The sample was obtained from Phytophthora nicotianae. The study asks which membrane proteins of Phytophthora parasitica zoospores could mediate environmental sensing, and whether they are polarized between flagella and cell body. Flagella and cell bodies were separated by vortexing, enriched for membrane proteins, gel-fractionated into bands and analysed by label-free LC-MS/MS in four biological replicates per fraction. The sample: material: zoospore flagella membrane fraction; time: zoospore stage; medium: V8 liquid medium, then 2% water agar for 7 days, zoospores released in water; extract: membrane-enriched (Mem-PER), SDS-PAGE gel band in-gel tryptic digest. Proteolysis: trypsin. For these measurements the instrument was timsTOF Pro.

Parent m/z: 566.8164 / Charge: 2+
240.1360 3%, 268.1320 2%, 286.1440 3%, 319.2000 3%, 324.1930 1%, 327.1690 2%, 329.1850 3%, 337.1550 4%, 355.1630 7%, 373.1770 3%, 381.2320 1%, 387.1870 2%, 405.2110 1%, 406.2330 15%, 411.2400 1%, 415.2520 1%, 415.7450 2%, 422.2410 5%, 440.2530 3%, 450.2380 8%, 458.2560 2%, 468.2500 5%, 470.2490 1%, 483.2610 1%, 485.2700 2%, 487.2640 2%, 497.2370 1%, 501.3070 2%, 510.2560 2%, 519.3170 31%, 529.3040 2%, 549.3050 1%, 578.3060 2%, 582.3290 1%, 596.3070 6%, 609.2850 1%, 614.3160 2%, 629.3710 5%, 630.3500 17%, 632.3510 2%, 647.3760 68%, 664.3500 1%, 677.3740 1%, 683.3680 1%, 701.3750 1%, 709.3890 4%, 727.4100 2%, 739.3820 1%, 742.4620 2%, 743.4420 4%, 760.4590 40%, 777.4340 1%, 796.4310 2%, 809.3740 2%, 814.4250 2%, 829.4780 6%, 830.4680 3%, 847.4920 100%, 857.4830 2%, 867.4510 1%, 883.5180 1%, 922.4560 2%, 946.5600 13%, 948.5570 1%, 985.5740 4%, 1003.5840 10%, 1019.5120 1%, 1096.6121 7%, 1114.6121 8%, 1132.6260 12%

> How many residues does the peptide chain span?
11 amino acid residues.

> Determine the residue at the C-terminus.
K (lysine).

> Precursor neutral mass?
The m/z less the proton mass (1.00728), all multiplied by 2, is 1131.618 Da.

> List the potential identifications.
EGVSLQLSATK - firm, 99%

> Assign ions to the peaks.
y3+ 319.20 | y4+ 406.23 | y5+ 519.32 | y6+ 647.38 | y6++ 324.19 | y7+ 760.46 | y8+ 847.49 | y9+ 946.56 | y10+ 1003.58 | b3+ 286.14 | b4+ 373.18 | b6+ 614.32 | b7+ 727.41 | b8+ 814.43 | y5-H2O+ 501.31 | y6-H2O+ 629.37 | y6-NH3+ 630.35 | y7-H2O+ 742.46 | y7-NH3+ 743.44 | y8-H2O+ 829.48 | y8-NH3+ 830.47 | y8-H2O++ 415.25 | y8-NH3++ 415.75 | y10-H2O+ 985.57 | b3-H2O+ 268.13 | b4-H2O+ 355.16 | b5-H2O+ 468.25 | b6-H2O+ 596.31 | b7-H2O+ 709.39 | b8-H2O+ 796.43 | b9-H2O+ 867.45 | parent+ 1132.63 | SLQ internal 329.19

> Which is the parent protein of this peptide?
Cas12f1-like TNB domain-containing protein (AM587_10003925, A0A0W8DMT7), residues 214 to 224 (not unique: other genes encoding it, 5).

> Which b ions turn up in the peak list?
b3, b4, b6, b7 and b8.

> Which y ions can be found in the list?
y3, y4, y5, y6, y7, y8, y9 and y10.